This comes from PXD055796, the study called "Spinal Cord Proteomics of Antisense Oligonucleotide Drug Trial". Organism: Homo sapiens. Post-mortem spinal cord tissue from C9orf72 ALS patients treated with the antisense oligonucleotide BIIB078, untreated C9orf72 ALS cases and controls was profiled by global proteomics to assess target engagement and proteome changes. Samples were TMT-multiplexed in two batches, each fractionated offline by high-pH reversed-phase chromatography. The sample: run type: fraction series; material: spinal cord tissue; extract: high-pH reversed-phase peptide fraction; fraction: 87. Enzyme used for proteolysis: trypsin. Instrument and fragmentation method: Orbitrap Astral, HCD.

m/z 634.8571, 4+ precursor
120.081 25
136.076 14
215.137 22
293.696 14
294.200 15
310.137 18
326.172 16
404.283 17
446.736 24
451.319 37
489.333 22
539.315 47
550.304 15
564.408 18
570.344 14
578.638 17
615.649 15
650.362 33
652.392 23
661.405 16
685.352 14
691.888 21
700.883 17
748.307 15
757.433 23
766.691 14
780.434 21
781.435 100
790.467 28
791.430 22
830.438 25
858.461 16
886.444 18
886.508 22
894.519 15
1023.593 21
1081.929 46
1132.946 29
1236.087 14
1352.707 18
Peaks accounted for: 451.319 (y1 +K[+304.2071]), 550.304 (y6++), 650.362 (y8++ +LS), 700.883 (y9++ +T), 757.433 (y10++ +I), 539.315 (b2 +[+304.2071]-AY), 652.392 (b3 +L), 781.435 (b4 +E), 894.519 (b5 +L), 691.888 (y9-H2O++), 136.076 (immonium Y)
Sequence: [+304.2071]-AYLELEITLSQEQIQK[+304.2071] plus a sodium ion in place of a proton (+21.982 Da), site not determined
Chance of being right: 90%
Next best: nothing close